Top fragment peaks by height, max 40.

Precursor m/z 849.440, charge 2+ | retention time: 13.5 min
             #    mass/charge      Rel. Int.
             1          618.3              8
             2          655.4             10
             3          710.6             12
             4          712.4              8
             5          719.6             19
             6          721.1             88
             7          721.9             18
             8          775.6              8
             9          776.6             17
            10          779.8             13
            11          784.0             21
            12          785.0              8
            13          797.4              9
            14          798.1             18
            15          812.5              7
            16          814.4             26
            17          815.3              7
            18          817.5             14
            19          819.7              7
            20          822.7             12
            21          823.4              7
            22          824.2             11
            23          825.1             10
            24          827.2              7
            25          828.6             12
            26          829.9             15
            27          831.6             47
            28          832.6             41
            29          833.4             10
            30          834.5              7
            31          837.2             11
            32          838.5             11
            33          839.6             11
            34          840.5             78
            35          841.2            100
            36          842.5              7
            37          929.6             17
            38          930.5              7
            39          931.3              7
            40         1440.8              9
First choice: EQPTGQKPTLKNDEL
Posterior probability: 99%
Other candidates: none found
Modified residues: none
Elemental formula: C72H120N20O27
Calculated monoisotopic mass: 1696.8632 Da
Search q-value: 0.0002
Protein's organism: Equus caballus
Order not shown by the fragments: E1-Q2, P3-K7, P8-L10, K11-D13
Fragment assignments: y5 (618.3), y8 (929.6), y13 (1440.8), y13^2+ (721.1), b13^2+ (719.6), b14^2+ (784.0), y7-H2O (814.4), a8 (838.5), precursor-H2O^2+ (840.5), y7-H2O 13C (815.3), y8 13C (930.5)

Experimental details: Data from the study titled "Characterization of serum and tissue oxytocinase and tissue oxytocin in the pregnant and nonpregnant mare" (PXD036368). The sample material stems from Equus caballus. Digestion was done with trypsin. Instrument of acquisition: Orbitrap Fusion. Fragments were measured at unit resolution, so match them within 0.5 m/z.